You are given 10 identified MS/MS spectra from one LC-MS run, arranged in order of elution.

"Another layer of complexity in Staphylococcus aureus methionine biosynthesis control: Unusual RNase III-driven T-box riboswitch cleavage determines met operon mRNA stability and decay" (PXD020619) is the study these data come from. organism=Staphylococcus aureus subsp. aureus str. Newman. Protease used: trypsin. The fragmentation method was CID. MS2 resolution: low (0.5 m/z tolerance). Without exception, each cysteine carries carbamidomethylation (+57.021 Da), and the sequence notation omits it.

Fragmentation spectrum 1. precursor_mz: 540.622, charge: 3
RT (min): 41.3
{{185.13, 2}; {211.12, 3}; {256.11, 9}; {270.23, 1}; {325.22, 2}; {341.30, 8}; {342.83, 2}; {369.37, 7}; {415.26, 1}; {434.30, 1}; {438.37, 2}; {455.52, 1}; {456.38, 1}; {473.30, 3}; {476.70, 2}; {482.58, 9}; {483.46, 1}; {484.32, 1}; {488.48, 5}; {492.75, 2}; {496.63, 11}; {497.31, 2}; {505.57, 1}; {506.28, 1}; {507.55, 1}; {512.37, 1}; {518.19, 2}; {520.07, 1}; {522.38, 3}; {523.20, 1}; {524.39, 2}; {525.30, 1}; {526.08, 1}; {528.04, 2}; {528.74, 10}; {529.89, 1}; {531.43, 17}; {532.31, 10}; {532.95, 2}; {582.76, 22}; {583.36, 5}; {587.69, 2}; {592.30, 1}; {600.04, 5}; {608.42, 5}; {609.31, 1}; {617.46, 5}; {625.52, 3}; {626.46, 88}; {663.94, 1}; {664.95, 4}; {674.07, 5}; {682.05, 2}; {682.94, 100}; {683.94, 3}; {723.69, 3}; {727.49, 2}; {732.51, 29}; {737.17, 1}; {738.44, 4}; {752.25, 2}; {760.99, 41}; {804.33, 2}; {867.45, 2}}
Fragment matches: y4 at 473.30 | y8++ at 496.63 | y10++ at 582.76 | y11++ at 626.46 | y12++ at 682.94 | y13++ at 732.51 | y14++ at 760.99 | b3 at 256.11 | b4 at 369.37 | b5-H2O at 438.37 | a4 at 341.30
Interpretation: VGVLSTAYNNKPNSR
Assignment confidence: 99%
Alternative assignments: none
Modified residues: none; Calculated monoisotopic mass: 1618.8427 Da; Backbone bonds with an ion: 7 of 14; From protein: Pyridoxamine 5'-phosphate oxidase N-terminal domain-containing protein (NWMN_2282, A0A0H3KET0); Order not fixed by the main ion series: T6-A7, Y8-K11, P12-R15

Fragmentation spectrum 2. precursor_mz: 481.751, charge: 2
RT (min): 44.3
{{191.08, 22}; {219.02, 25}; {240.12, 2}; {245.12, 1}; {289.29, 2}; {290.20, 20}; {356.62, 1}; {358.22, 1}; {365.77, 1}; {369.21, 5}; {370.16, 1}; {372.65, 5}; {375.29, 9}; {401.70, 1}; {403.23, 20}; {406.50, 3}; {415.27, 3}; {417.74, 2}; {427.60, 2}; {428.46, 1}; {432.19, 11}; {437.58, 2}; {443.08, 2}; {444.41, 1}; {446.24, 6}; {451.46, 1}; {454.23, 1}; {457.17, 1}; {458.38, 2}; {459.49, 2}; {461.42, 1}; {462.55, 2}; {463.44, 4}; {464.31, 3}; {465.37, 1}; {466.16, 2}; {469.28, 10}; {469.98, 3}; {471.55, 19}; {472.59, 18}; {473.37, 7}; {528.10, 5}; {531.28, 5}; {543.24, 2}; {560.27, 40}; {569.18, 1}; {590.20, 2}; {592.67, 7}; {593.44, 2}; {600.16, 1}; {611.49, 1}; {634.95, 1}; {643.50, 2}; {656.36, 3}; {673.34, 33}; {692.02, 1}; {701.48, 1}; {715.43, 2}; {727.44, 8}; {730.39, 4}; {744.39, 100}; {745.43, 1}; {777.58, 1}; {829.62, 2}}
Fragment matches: y4 at 432.19 | y5 at 560.27 | y6 at 673.34 | y7 at 744.39 | y7++ at 372.65 | y8++ at 446.24 | b2 at 219.02 | b3 at 290.20 | b4 at 403.23 | b5 at 531.28 | y5-NH3 at 543.24 | y6-NH3 at 656.36 | y7-NH3 at 727.44 | a2 at 191.08 | a4 at 375.29 | y7 iso1 at 745.43
Interpretation: AFAIKPSND
Assignment confidence: 99%
Alternative assignments: none
Modified residues: none; Calculated monoisotopic mass: 961.4869 Da; Backbone bonds with an ion: 5 of 8; From protein: Uncharacterized protein (NWMN_0347, A0A0H3K6W6); Order not fixed by the main ion series: P6-D9

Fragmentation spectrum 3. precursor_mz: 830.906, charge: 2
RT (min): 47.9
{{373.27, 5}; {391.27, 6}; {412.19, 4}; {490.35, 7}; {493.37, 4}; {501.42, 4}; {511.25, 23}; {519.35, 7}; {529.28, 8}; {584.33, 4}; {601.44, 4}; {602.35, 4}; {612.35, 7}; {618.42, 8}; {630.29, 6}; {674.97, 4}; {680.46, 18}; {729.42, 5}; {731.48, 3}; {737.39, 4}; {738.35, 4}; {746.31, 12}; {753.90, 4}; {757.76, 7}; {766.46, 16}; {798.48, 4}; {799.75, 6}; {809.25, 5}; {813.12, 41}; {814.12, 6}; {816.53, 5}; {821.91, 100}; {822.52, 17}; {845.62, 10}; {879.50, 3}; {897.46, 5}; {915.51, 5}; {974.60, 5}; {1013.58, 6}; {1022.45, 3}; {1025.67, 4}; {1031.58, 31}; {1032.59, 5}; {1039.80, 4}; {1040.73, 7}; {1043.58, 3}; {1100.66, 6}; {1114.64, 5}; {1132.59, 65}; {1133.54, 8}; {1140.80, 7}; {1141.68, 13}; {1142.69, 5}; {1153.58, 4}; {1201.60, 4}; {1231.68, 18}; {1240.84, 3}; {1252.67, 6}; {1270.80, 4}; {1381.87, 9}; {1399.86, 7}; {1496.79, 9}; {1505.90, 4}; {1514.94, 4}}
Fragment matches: y3 at 391.27 | y4 at 490.35 | y5 at 618.42 | y6 at 746.31 | y7 at 845.62 | y8 at 974.60 | y9 at 1031.58 | y10 at 1132.59 | y11 at 1231.68 | y12++ at 680.46 | y14++ at 766.46 | b5 at 529.28 | b6 at 630.29 | b8 at 816.53 | b9 at 915.51 | b10 at 1043.58 | b12 at 1270.80 | b13 at 1399.86 | y3-H2O at 373.27 | y5-NH3 at 601.44 | y6-NH3 at 729.42 | y9-H2O at 1013.58 | y10-H2O at 1114.64 | b4-H2O at 412.19 | b5-H2O at 511.25 | b6-H2O at 612.35 | b8-H2O at 798.48 | b9-H2O at 897.46 | b10-H2O at 1025.67 | b11-H2O at 1153.58 | b12-H2O at 1252.67 | b13-H2O at 1381.87 | b14-H2O at 1496.79 | a5 at 501.42 | a6 at 602.35 | parent-H2O++ at 821.91 | y9 iso1 at 1032.59 | y10 iso1 at 1133.54
Interpretation: EGDKVTGEVQQVEDK
Assignment confidence: 99%
Alternative assignments: none
Modified residues: none; Calculated monoisotopic mass: 1659.7952 Da; Backbone bonds with an ion: 12 of 14; From protein: Small ribosomal subunit protein bS1 (rpsA, Q99U14); Order not fixed by the main ion series: G2-D3, D14-K15

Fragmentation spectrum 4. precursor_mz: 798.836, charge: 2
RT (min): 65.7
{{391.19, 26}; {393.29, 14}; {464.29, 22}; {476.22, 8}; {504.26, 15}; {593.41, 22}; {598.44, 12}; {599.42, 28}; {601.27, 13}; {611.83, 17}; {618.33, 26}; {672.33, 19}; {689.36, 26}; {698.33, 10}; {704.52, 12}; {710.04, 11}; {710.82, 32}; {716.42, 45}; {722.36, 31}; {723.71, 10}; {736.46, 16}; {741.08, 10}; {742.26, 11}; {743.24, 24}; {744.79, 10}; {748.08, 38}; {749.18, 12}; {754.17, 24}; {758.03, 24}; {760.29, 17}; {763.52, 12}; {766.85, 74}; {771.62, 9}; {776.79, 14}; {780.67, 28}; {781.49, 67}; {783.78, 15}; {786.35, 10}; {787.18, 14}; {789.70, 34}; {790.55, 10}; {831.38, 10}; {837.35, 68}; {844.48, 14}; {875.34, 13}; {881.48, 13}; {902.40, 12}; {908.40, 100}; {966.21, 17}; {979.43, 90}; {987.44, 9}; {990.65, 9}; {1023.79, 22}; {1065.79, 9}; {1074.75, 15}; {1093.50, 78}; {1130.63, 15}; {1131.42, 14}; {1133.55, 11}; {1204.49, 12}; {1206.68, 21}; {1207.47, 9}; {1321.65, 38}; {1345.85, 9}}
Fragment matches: y3 at 393.29 | y4 at 464.29 | y5 at 593.41 | y6 at 722.36 | y7 at 837.35 | y8 at 908.40 | y9 at 979.43 | y10 at 1093.50 | y11 at 1206.68 | y12 at 1321.65 | b3 at 391.19 | b4 at 504.26 | b5 at 618.33 | b6 at 689.36 | b7 at 760.29 | b8 at 875.34 | b10 at 1133.55 | b11 at 1204.49 | b5-NH3 at 601.27 | b6-NH3 at 672.33 | b9-NH3 at 987.44 | a4 at 476.22 | parent-H2O++ at 789.70
Interpretation: M(+15.99)QDLNAADEEAAM(+15.99)R
Assignment confidence: 99%
Alternative assignments: none
Modified residues: oxidation on M1 and oxidation on M13; Calculated monoisotopic mass: 1595.6556 Da; Backbone bonds with an ion: 10 of 13; From protein: Large ribosomal subunit protein uL11 (rplK, P0A0F1); Order not fixed by the main ion series: M1-Q2, A12-R14

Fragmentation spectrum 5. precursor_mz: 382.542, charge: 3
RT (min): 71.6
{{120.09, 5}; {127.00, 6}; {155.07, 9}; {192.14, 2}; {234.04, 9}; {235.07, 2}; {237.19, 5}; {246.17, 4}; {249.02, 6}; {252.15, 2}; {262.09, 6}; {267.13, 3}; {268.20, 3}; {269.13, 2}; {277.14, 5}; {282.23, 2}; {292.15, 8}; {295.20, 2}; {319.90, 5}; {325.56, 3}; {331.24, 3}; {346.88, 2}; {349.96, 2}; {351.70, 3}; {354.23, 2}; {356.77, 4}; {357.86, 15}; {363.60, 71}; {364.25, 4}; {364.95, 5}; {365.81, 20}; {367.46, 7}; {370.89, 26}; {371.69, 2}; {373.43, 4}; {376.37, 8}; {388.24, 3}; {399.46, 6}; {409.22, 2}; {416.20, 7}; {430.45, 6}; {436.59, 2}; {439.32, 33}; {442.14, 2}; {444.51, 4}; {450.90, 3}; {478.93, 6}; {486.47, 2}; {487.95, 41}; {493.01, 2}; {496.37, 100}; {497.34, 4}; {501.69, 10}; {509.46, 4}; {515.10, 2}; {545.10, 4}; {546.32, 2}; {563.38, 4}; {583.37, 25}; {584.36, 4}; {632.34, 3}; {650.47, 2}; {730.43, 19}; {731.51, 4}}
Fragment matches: y2 at 246.17 | y4 at 496.37 | y5 at 583.37 | y5++ at 292.15 | y6 at 730.43 | y6++ at 365.81 | y7++ at 439.32 | y9+++ at 363.60 | b2 at 155.07 | b4 at 416.20 | b3-NH3 at 252.15 | imm F at 120.09 | y4 iso1 at 497.34 | y5 iso1 at 584.36 | y6 iso1 at 731.51
Interpretation: GPNFFSLHVK
Assignment confidence: 99%
Alternative assignments: none
Modified residues: none; Calculated monoisotopic mass: 1144.6029 Da; Backbone bonds with an ion: 7 of 9; From protein: Ferritin/DPS domain-containing protein (NWMN_2043, A0A0H3KI14); Order not fixed by the main ion series: L7-H8, V9-K10

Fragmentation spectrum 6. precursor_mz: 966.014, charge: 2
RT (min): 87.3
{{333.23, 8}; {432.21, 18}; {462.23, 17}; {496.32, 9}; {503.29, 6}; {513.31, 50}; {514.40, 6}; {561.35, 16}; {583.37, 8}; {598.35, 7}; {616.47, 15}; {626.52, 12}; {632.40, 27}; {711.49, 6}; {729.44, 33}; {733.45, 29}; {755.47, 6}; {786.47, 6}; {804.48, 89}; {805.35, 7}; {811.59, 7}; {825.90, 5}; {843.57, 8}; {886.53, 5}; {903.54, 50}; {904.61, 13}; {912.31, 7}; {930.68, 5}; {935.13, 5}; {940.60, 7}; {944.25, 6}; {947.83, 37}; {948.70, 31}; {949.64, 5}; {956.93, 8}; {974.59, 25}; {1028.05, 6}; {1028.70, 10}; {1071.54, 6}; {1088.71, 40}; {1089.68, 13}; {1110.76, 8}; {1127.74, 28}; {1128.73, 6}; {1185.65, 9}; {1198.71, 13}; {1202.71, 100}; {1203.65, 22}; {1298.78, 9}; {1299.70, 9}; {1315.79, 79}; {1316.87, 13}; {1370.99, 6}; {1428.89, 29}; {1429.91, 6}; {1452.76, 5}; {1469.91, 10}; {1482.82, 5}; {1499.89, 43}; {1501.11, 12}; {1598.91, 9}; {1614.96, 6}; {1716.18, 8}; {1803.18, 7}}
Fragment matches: y3 at 333.23 | y4 at 462.23 | y5 at 561.35 | y6 at 632.40 | y7 at 733.45 | y8 at 804.48 | y9 at 903.54 | y10 at 974.59 | y11 at 1088.71 | y12 at 1202.71 | y13 at 1315.79 | y14 at 1428.89 | y15 at 1499.89 | y16 at 1614.96 | b4 at 432.21 | b5 at 503.29 | b6 at 616.47 | b7 at 729.44 | b8 at 843.57 | b10 at 1028.70 | b11 at 1127.74 | b12 at 1198.71 | b13 at 1299.70 | b15 at 1469.91 | b16 at 1598.91 | y8-H2O at 786.47 | y9-NH3 at 886.53 | y11-NH3 at 1071.54 | y12-NH3 at 1185.65 | y13-NH3 at 1298.78 | y15-NH3 at 1482.82 | b6-H2O at 598.35 | b7-H2O at 711.49 | b9-NH3 at 940.60 | b11-NH3 at 1110.76 | b15-NH3 at 1452.76 | y8 iso1 at 805.35 | y9 iso1 at 904.61 | y11 iso1 at 1089.68 | b11 iso1 at 1128.73 | y12 iso1 at 1203.65 | y13 iso1 at 1316.87 | y14 iso1 at 1429.91
Interpretation: KSTDALLNNAVATAVETGR
Assignment confidence: 99%
Alternative assignments: none
Modified residues: none; Calculated monoisotopic mass: 1930.0120 Da; Backbone bonds with an ion: 14 of 18; From protein: Pyruvate kinase (pyk, Q99TG5); Order not fixed by the main ion series: K1-T3, T17-R19

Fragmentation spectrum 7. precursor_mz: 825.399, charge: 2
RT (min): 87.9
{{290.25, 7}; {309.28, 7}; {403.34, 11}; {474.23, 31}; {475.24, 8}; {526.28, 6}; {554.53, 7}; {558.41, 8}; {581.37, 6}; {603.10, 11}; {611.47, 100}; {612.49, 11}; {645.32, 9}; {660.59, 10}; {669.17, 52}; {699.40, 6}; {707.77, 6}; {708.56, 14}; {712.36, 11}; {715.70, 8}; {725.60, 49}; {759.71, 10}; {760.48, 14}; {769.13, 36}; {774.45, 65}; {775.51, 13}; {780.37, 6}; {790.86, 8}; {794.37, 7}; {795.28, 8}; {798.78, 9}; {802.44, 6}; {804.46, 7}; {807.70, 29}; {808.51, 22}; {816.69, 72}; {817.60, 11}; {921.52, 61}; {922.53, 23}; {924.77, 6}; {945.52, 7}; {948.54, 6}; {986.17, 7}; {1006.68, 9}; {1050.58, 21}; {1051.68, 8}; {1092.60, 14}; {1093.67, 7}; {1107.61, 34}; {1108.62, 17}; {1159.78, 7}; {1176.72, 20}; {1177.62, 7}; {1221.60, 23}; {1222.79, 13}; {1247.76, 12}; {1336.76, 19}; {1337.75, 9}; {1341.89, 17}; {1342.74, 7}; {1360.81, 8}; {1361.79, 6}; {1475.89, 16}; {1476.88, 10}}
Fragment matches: y2 at 290.25 | y3 at 403.34 | y4 at 474.23 | y5 at 611.47 | y6 at 774.45 | y7 at 921.52 | y8 at 1050.58 | y9 at 1107.61 | y9++ at 554.53 | y10 at 1221.60 | y11 at 1336.76 | y11++ at 669.17 | y12++ at 725.60 | y13++ at 769.13 | b10 at 1176.72 | b11 at 1247.76 | b12 at 1360.81 | b13 at 1475.89 | b5-NH3 at 526.28 | b7-NH3 at 712.36 | b10-NH3 at 1159.78 | parent-H2O++ at 816.69 | y4 iso1 at 475.24 | y5 iso1 at 612.49 | y6 iso1 at 775.51 | y7 iso1 at 922.53 | y8 iso1 at 1051.68 | y9 iso1 at 1108.62 | b10 iso1 at 1177.62 | y10 iso1 at 1222.79 | y11 iso1 at 1337.75 | b12 iso1 at 1361.79 | b13 iso1 at 1476.88
Interpretation: LSIDNGEFYHAIDR
Assignment confidence: 99%
Alternative assignments: none
Modified residues: none; Calculated monoisotopic mass: 1648.7845 Da; Backbone bonds with an ion: 13 of 13; Order not fixed by the main ion series: none

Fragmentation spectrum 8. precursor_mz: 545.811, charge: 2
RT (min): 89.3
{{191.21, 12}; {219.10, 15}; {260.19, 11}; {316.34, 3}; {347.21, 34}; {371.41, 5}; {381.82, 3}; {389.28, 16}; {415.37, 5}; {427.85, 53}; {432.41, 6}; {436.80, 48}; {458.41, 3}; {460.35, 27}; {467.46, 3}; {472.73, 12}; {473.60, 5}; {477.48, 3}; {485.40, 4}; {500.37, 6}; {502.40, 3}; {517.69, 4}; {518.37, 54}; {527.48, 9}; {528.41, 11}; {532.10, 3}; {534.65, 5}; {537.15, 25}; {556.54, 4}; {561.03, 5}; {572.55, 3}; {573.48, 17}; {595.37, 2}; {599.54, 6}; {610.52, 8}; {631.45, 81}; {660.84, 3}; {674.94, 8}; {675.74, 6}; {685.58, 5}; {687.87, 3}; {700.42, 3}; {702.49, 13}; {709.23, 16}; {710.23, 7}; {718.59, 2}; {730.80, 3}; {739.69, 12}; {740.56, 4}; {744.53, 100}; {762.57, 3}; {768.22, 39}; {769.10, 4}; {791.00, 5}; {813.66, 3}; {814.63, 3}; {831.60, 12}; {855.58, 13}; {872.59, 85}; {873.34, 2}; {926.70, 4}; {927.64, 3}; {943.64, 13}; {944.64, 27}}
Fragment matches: y2 at 260.19 | y3 at 389.28 | y4 at 518.37 | y5 at 631.45 | y5++ at 316.34 | y6 at 744.53 | y7 at 872.59 | y7++ at 436.80 | y8 at 943.64 | b2 at 219.10 | b3 at 347.21 | b4 at 460.35 | b5 at 573.48 | b6 at 702.49 | b7 at 831.60 | b8 at 944.64 | y4-H2O at 500.37 | y7-NH3 at 855.58 | y7-H2O++ at 427.85 | a2 at 191.21 | parent-H2O++ at 537.15
Interpretation: FAQLLEEIK
Assignment confidence: 99%
Alternative assignments: none
Modified residues: none; Calculated monoisotopic mass: 1089.6070 Da; Backbone bonds with an ion: 8 of 8; From protein: Type VII secretion system extracellular protein A (esxA, P0C046); Order not fixed by the main ion series: none

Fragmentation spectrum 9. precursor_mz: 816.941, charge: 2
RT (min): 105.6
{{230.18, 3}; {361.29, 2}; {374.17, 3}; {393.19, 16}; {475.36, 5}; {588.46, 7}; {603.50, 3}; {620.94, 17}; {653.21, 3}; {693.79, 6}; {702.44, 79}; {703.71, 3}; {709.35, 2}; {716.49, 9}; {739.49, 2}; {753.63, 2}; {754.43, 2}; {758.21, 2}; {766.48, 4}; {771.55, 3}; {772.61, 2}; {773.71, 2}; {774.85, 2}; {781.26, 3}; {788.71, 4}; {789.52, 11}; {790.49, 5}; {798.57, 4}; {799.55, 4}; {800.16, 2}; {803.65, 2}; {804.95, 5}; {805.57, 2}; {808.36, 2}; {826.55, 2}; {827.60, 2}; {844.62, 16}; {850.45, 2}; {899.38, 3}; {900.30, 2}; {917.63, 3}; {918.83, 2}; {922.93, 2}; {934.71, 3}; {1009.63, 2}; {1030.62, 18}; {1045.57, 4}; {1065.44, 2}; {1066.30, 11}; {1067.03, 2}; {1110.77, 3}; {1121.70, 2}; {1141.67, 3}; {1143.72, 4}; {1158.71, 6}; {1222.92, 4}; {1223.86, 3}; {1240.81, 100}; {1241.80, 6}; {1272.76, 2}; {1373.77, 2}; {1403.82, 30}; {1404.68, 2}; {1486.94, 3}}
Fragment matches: y3 at 361.29 | y4 at 475.36 | y5 at 588.46 | y6 at 716.49 | y7 at 844.62 | y8 at 1030.62 | y9 at 1143.72 | y10 at 1240.81 | y10++ at 620.94 | y11 at 1403.82 | y11++ at 702.44 | y12++ at 766.48 | b2 at 230.18 | b3 at 393.19 | b5 at 603.50 | b6 at 789.52 | b7 at 917.63 | b8 at 1045.57 | b9 at 1158.71 | b10 at 1272.76 | b11 at 1373.77 | b12 at 1486.94 | y7-H2O at 826.55 | y7-NH3 at 827.60 | b6-H2O at 771.55 | b9-NH3 at 1141.67 | b6 iso1 at 790.49 | b7 iso1 at 918.83 | y10 iso1 at 1241.80 | y11 iso1 at 1404.68
Interpretation: TQYPLWQQLNTLK
Assignment confidence: 99%
Alternative assignments: none
Modified residues: none; Calculated monoisotopic mass: 1631.8671 Da; Backbone bonds with an ion: 12 of 12; From protein: Uncharacterized protein (NWMN_0347, A0A0H3K6W6); Order not fixed by the main ion series: none

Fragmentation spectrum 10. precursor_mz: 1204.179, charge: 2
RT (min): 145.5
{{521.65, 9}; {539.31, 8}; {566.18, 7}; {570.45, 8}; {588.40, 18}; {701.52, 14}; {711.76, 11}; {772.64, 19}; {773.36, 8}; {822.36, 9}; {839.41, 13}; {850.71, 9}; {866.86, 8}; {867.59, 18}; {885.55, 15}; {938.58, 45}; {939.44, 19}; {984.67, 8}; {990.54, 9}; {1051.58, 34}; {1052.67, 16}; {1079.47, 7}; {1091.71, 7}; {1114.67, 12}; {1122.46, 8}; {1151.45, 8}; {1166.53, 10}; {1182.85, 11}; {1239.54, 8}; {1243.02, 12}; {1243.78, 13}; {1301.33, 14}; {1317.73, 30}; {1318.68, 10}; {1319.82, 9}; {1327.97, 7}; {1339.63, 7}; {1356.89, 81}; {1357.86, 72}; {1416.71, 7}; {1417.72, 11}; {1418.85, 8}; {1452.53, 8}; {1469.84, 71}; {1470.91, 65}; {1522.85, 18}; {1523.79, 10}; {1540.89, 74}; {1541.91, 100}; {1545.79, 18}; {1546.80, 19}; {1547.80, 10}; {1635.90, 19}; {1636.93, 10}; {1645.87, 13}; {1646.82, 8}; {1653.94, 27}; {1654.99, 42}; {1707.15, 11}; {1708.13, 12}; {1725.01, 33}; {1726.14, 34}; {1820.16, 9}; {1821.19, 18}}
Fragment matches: y6 at 588.40 | y7 at 701.52 | y8 at 772.64 | y9 at 885.55 | y10 at 984.67 | y13 at 1356.89 | y14 at 1469.84 | y15 at 1540.89 | y16 at 1653.94 | y17 at 1725.01 | b9 at 938.58 | b10 at 1051.58 | b14 at 1522.85 | b15 at 1635.90 | y13-NH3 at 1339.63 | b8 or y9-H2O at 867.59 | b17 or y18-H2O at 1820.16 | b9 iso1 at 939.44 | b10 iso1 at 1052.67 | y13 iso1 at 1357.86 | y14 iso1 at 1470.91 | b14 iso1 at 1523.79 | y17 iso1 at 1726.14
Interpretation: VVQDQIALAINEEVLALEAAGIK
Assignment confidence: 99%
Alternative assignments: none
Modified residues: none; Calculated monoisotopic mass: 2406.3370 Da; Backbone bonds with an ion: 10 of 22; From protein: 5-methyltetrahydropteroyltriglutamate--homocysteine methyltransferase (metE, A6QE38); Order not fixed by the main ion series: V1-I6, N11-E13, E18-K23